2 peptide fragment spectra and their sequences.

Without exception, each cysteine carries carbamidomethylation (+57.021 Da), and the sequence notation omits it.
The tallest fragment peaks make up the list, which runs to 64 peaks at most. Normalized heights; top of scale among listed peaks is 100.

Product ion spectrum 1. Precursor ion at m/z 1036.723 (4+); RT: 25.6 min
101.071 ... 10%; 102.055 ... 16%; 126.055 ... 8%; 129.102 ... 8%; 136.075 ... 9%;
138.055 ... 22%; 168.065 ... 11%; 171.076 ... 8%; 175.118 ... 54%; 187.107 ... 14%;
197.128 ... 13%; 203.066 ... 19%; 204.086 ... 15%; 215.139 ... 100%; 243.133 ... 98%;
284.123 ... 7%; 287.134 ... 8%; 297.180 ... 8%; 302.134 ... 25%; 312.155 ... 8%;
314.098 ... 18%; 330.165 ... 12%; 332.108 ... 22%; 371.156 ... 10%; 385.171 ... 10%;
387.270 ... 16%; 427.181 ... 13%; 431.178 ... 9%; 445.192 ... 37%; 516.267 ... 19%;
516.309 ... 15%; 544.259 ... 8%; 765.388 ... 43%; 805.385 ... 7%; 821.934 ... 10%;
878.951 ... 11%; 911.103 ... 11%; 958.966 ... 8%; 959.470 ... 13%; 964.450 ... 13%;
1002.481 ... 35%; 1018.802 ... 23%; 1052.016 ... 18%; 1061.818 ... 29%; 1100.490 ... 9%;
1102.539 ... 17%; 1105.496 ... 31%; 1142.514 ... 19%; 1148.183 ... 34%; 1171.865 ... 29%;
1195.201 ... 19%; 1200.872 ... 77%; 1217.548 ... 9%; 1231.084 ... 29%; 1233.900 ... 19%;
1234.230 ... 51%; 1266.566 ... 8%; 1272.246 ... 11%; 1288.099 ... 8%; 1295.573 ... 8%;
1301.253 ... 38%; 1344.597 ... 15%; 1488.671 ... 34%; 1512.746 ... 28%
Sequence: LESDVSAQMEYCRNPCTVSCNIPVVSGRECEEVIR (99%)
Modifications: only the fixed ones | Chemical formula: C168H275N51O61S5 | Monoisotopic mass: 4142.8588 Da | Backbone bonds with an ion: 24 of 34 | From protein: Fibrinogen beta chain (FGB, F6PH38) | Stretches of unproven order: L1-E2, P15-C16, P23-E29, C30-E31, V33-I34
Fragment ions:
101.071 ... 10% (Q immonium); 102.055 ... 16% (E immonium); 126.055 ... 8% (?); 129.102 ... 8% (?); 136.075 ... 9% (Y immonium);
138.055 ... 22% (?); 168.065 ... 11% (?); 171.076 ... 8% (?); 175.118 ... 54% (y1); 187.107 ... 14% (internal-VS);
197.128 ... 13% (internal-PV); 203.066 ... 19% (internal-SD); 204.086 ... 15% (?); 215.139 ... 100% (a2); 243.133 ... 98% (b2);
284.123 ... 7% (internal-SDV-H2O); 287.134 ... 8% (internal-SAQ); 297.180 ... 8% (?); 302.134 ... 25% (internal-SDV); 312.155 ... 8% (b3-H2O);
314.098 ... 18% (internal-ESD-H2O); 330.165 ... 12% (b3); 332.108 ... 22% (internal-ESD); 371.156 ... 10% (?); 385.171 ... 10% (?);
387.270 ... 16% (y3); 427.181 ... 13% (b4-H2O); 431.178 ... 9% (internal-CRN); 445.192 ... 37% (b4); 516.267 ... 19% (a5);
516.309 ... 15% (y4); 544.259 ... 8% (b5); 765.388 ... 43% (y13²⁺); 805.385 ... 7% (y6); 821.934 ... 10% (y14²⁺);
878.951 ... 11% (y15²⁺); 911.103 ... 11% (y23³⁺); 958.966 ... 8% (y16²⁺); 959.470 ... 13% (y16²⁺ 13C); 964.450 ... 13% (y24³⁺);
1002.481 ... 35% (y17²⁺); 1018.802 ... 23% (y25³⁺); 1052.016 ... 18% (y18²⁺); 1061.818 ... 29% (y26³⁺); 1100.490 ... 9% (?);
1102.539 ... 17% (y19²⁺); 1105.496 ... 31% (y27³⁺); 1142.514 ... 19% (?); 1148.183 ... 34% (y28³⁺); 1171.865 ... 29% (y29³⁺);
1195.201 ... 19% (?); 1200.872 ... 77% (y30³⁺); 1217.548 ... 9% (y10-NH3); 1231.084 ... 29% (y21²⁺); 1233.900 ... 19% (y31³⁺);
1234.230 ... 51% (y31³⁺ 13C); 1266.566 ... 8% (?); 1272.246 ... 11% (y32³⁺); 1288.099 ... 8% (y22²⁺); 1295.573 ... 8% (?);
1301.253 ... 38% (y33³⁺); 1344.597 ... 15% (?); 1488.671 ... 34% (?); 1512.746 ... 28% (y13-NH3)

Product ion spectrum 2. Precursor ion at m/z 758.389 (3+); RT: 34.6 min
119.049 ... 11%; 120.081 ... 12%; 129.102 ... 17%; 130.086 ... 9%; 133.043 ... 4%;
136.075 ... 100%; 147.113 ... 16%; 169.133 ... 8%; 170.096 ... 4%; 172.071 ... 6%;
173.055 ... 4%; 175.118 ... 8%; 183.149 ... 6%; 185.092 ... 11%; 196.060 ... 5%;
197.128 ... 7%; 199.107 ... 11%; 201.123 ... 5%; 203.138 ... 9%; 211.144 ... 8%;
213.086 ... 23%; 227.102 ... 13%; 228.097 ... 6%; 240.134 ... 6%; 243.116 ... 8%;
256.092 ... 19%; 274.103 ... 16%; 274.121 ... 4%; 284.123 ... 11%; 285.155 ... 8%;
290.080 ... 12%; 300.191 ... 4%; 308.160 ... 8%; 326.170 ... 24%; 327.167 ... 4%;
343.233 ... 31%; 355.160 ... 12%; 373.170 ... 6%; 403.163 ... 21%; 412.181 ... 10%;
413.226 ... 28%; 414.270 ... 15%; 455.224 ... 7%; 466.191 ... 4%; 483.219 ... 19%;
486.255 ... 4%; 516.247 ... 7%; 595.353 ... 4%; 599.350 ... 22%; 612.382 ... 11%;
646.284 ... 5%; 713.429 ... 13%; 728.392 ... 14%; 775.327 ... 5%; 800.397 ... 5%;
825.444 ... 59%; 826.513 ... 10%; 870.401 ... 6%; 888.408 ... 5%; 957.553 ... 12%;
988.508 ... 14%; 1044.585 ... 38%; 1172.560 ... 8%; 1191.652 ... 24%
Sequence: DGTVLCELINGLYPEGQAPVK (99%)
Modifications: only the fixed ones | Chemical formula: C100H161N25O33S | Monoisotopic mass: 2272.1409 Da | Backbone bonds with an ion: 15 of 20 | From protein: Transgelin (TAGLN2, F6QXN5) | Stretches of unproven order: D1-G2, I9-G11, G16-Q17, P19-V20
Fragment ions:
119.049 ... 11% (?); 120.081 ... 12% (?); 129.102 ... 17% (y1-H2O); 130.086 ... 9% (y1-NH3); 133.043 ... 4% (C(cam) immonium);
136.075 ... 100% (Y immonium); 147.113 ... 16% (y1); 169.133 ... 8% (internal-PV-CO); 170.096 ... 4% (?); 172.071 ... 6% (internal-NG);
173.055 ... 4% (b2); 175.118 ... 8% (?); 183.149 ... 6% (?); 185.092 ... 11% (?); 196.060 ... 5% (?);
197.128 ... 7% (internal-PV); 199.107 ... 11% (internal-PE-CO); 201.123 ... 5% (internal-TV); 203.138 ... 9% (?); 211.144 ... 8% (?);
213.086 ... 23% (?); 227.102 ... 13% (internal-PE); 228.097 ... 6% (?); 240.134 ... 6% (?); 243.116 ... 8% (?);
256.092 ... 19% (b3-H2O); 274.103 ... 16% (b3); 274.121 ... 4% (internal-LC); 284.123 ... 11% (internal-PEG); 285.155 ... 8% (internal-ING);
290.080 ... 12% (internal-CE); 300.191 ... 4% (?); 308.160 ... 8% (?); 326.170 ... 24% (?); 327.167 ... 4% (?);
343.233 ... 31% (y3); 355.160 ... 12% (b4-H2O); 373.170 ... 6% (b4); 403.163 ... 21% (internal-LCE); 412.181 ... 10% (internal-PEGQ);
413.226 ... 28% (y8²⁺); 414.270 ... 15% (y4); 455.224 ... 7% (?); 466.191 ... 4% (?); 483.219 ... 19% (internal-PEGQA);
486.255 ... 4% (b5); 516.247 ... 7% (internal-LCEL); 595.353 ... 4% (?); 599.350 ... 22% (y6); 612.382 ... 11% (?);
646.284 ... 5% (b6); 713.429 ... 13% (?); 728.392 ... 14% (y7); 775.327 ... 5% (b7); 800.397 ... 5% (?);
825.444 ... 59% (y8); 826.513 ... 10% (?); 870.401 ... 6% (b8-H2O); 888.408 ... 5% (b8); 957.553 ... 12% (?);
988.508 ... 14% (y9); 1044.585 ... 38% (?); 1172.560 ... 8% (b11); 1191.652 ... 24% (?)

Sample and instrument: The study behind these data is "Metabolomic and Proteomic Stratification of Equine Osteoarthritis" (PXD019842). organism=Equus caballus. For digestion, trypsin was used. Note that the instrument was Q Exactive.